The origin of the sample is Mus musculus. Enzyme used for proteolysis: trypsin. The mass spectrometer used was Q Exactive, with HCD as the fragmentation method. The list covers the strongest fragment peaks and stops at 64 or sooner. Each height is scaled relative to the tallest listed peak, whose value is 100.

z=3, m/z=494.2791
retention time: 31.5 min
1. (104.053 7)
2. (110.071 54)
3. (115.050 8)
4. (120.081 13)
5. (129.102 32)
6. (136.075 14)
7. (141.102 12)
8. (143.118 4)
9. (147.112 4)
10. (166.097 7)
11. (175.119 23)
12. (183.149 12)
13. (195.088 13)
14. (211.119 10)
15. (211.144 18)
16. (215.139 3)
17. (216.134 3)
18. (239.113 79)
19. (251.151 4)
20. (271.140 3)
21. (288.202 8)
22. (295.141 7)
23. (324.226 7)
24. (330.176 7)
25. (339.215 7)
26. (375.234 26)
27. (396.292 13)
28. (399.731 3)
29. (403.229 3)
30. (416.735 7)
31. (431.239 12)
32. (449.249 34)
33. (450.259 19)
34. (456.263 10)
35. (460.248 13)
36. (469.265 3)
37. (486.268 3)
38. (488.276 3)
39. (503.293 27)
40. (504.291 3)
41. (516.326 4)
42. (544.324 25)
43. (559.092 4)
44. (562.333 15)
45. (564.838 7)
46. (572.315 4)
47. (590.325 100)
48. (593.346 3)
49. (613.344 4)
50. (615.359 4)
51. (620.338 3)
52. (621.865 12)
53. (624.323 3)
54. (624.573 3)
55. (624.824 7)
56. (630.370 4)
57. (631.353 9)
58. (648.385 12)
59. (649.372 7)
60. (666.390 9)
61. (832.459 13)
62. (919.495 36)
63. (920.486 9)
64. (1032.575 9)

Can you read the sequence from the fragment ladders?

Neutral mass 1479.815 Da (precursor m/z 494.2791, 3+).

The y-ion series, read from the C-terminus, with a start of 19.018 (water plus a proton):
y1 175.119: +156.101 = R
y2 288.202: +113.083 = L/I
y3 375.234: +87.032 = S
y4 503.293: +128.059 = Q
y5 590.325: +87.032 = S
y? 832.459: +242.134 = possibly E + L/I, or K + N
y? 919.495: +87.036 = S
y? 1032.575: +113.080 = L/I
Interval from the last y ion to the full peptide (MH+): 448.25 = an unread stretch

The b-ion series, read from the N-terminus, with a start of 1.007 (one proton):
b2 239.113: +238.106 = possibly H + T
b4 449.249: +210.136 = possibly L/I + P
b5 562.333: +113.084 = L/I
b6 649.372: +87.039 = S

Result: [238.106 Da][210.136 Da]LS[242.134 Da]SQSLR, incomplete where a mass is shown. L stands for leucine or isoleucine, which have the same mass.

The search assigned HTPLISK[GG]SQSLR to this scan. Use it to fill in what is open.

238.106 Da is HT, whose residues add up to 238.107.
210.136 Da is PL, whose residues add up to 210.137.
242.134 Da is K[GG], whose residues add up to 242.138.
The whole peptide comes to 1479.816 Da, against 1479.815 measured.

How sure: very high, 99%
Marked peaks: 175.12 y1, 288.20 y2, 375.23 y3, 503.29 y4, 590.33 y5, 832.46 y6, 416.74 y6++, 919.50 y7, 460.25 y7++, 1032.58 y8, 621.87 y10++, 239.11 b2, 449.25 b4, 562.33 b5, 649.37 b6, 486.27 y4-NH3, 572.32 y5-H2O, 613.34 y10-NH3++, 431.24 b4-H2O, 544.32 b5-H2O, 631.35 b6-H2O, 211.12 a2, 488.28 precursor-H2O+++, 183.15 PL-CO internal, 211.14 PL internal, 324.23 PLI internal, 330.18 SK[GG] internal, 110.07 imm H